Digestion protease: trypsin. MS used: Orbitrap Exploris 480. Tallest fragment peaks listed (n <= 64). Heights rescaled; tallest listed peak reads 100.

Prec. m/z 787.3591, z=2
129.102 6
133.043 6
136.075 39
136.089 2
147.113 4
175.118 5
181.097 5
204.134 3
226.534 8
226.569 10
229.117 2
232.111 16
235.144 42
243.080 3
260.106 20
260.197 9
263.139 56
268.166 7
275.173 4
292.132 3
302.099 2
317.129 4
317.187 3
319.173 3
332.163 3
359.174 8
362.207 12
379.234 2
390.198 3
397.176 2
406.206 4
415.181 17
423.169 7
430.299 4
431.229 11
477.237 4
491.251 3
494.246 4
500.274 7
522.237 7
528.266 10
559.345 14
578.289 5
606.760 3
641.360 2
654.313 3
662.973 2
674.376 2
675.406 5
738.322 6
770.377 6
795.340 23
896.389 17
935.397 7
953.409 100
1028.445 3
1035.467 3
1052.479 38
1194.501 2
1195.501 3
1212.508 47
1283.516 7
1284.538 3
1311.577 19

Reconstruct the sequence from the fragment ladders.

A precursor at m/z 787.3591 with charge 2+ means a neutral mass of 1572.704 Da.

Series: y; read from: C-terminus; start: water plus a proton (19.018):
y1 175.118: +156.100 = R
y3 319.173: +144.055 = possibly G + S (order not shown)
y4 406.206: +87.033 = S
y5 477.237: +71.031 = A
y6 578.289: +101.052 = T
y7 738.322: +160.033 = C(+57.02)
y8 795.340: +57.018 = G
y9 896.389: +101.049 = T
y10 953.409: +57.020 = G
y11 1052.479: +99.070 = V
y12 1212.508: +160.029 = C(+57.02)
y13 1311.577: +99.069 = V
Intact peptide (MH+) less the final y ion: 262.13 = possibly V + Y (order not shown)

The b ions, taken from the N-terminus, build up from a proton (1.007):
b2 263.139: +262.132 = possibly V + Y (order not shown)
b3 362.207: +99.068 = V
b4 522.237: +160.030 = C(+57.02)

From these steps alone: <gap 262.132>VC[Carbamidomethyl]VGTGC[Carbamidomethyl]TAS<gap 144.055>R.

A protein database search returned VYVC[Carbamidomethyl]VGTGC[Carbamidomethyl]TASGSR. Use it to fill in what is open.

262.132 = VY (calculated 262.132)
144.055 = GS (calculated 144.053)
Peptide mass: 1572.702 Da (calculated).

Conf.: firm
Fragment assignments:
m/z 133.04: imm. C(cam)
m/z 136.08: imm. Y
m/z 175.12: y(1)
m/z 232.11: int(VC[Carbamidomethyl]-CO)
m/z 235.14: a(2)
m/z 260.11: int(VC[Carbamidomethyl])
m/z 263.14: b(2)
m/z 317.13: int(C[Carbamidomethyl]VG)
m/z 319.17: y(3)
m/z 359.17: int(VC[Carbamidomethyl]V)
m/z 362.21: b(3)
m/z 406.21: y(4)
m/z 423.17: int(YVC[Carbamidomethyl])
m/z 477.24: y(5)
m/z 494.25: a(4)
m/z 522.24: b(4)
m/z 578.29: y(6)
m/z 606.76: y(12)²⁺
m/z 738.32: y(7)
m/z 795.34: y(8)
m/z 896.39: y(9)
m/z 935.40: y(10)-H2O
m/z 953.41: y(10)
m/z 1052.48: y(11)
m/z 1194.50: y(12)-H2O
m/z 1195.50: y(12)-H2O isotope
m/z 1212.51: y(12)
m/z 1311.58: y(13)